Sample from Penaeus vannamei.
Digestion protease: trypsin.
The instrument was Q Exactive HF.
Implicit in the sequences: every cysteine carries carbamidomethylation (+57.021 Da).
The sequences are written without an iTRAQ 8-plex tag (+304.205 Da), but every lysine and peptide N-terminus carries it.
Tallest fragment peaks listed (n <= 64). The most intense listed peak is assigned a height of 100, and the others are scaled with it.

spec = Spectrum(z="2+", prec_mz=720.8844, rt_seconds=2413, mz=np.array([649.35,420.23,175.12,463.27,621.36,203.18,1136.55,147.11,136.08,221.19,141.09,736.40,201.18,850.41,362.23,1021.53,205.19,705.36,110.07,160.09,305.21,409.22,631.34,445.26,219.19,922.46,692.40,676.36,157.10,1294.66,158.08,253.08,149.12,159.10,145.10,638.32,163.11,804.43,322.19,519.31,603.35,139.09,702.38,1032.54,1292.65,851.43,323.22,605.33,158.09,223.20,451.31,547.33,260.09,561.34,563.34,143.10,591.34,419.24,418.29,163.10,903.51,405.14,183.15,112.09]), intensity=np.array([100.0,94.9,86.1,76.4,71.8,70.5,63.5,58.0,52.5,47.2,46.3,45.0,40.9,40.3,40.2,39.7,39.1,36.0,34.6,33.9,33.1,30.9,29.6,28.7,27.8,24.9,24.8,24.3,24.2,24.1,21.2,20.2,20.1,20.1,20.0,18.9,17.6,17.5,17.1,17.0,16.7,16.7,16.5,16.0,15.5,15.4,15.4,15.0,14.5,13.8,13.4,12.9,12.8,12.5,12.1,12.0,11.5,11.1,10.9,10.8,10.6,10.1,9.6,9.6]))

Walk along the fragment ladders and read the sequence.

Converting the precursor at m/z 720.8844 (2+) to neutral mass gives 1439.754 Da.

y series read C-terminus first; origin at water plus a proton (19.018):
y1 175.12: +156.10 = R
y3 409.22: +234.10 = a mass that would fit A + Y, or F + S, or H + P
y(n) 736.40: +327.18 = residues left unassigned
y(n) 851.43: +115.03 = D
y(n) 922.46: +71.03 = A
y(n) 1021.53: +99.07 = V
End of the y ladder to MH+: 419.23 = D with the terminal +304.21

b series from the N-terminal end, starting value H+ (1.007):
b1 420.23: +419.22 = D with the terminal +304.21
b2 519.31: +99.08 = V
b4 705.36: +186.05 = a mass that would fit A + D, or E + G
b5 804.43: +99.07 = V
b6 903.51: +99.08 = V
b7 1032.54: +129.03 = E
Between the last b ion and the whole peptide (MH+ - H2O): 390.21 = residues left unassigned

These steps get as far as DVADVVE(234.10 Da)R, leaving the gaps open.

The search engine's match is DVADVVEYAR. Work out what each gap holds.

234.10: YA, 234.100 by calculation
Calculated mass 1439.756 Da; observed 1439.754 Da.

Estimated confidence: 99%
Fragment annotation: y1 +R 175.12, y3 +YA 409.22, y6 +VVE 736.40, y7 +D 851.43, y8 +A 922.46, y9 +V 1021.53, b1 +D 420.23, b2 +V 519.31, b4 +AD 705.36, b5 +V 804.43, b6 +V 903.51, b7 +E 1032.54, y1-NH3 158.09, imm(R-NH3) 112.09, imm(Y) 136.08